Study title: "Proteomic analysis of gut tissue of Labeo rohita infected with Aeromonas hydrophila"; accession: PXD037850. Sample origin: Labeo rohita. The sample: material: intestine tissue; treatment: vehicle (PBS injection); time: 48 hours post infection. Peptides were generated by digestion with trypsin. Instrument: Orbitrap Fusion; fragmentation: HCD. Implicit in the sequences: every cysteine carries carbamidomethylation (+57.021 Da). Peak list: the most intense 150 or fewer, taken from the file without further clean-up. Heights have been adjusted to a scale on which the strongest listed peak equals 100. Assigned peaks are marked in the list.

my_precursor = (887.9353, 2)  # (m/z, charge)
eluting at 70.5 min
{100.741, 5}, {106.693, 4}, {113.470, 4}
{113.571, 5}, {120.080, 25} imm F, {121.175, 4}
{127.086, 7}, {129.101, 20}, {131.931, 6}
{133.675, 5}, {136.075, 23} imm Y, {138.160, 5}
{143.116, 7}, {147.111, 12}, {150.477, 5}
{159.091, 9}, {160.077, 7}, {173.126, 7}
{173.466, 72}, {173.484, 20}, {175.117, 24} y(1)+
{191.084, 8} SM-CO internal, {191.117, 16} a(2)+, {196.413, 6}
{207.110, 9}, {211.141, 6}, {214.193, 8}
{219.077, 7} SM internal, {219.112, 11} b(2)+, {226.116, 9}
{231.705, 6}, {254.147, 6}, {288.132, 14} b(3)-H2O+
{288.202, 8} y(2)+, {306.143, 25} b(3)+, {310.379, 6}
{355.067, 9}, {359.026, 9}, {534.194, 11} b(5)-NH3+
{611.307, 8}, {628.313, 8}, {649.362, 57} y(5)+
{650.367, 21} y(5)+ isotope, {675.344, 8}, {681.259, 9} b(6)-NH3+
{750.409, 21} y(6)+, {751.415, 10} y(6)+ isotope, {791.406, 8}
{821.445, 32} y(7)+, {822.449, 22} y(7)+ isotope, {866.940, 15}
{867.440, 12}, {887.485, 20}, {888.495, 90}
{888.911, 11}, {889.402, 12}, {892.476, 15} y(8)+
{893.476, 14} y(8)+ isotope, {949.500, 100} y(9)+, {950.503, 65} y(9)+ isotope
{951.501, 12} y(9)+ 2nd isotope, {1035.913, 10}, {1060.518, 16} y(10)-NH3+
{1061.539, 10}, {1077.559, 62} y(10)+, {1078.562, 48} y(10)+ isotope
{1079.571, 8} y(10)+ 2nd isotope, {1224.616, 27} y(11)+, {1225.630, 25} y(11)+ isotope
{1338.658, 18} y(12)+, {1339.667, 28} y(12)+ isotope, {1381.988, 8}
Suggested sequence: FASMNFQGAATPTYIR
Certainty: confident, 99%
Also possible: none
Chemical formula: C80H119N21O23S
Share of listed intensity explained: 61%
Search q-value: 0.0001
Precursor neutral mass: 1773.856 Da
Order not shown by the fragments: F1-A2, P12-Y14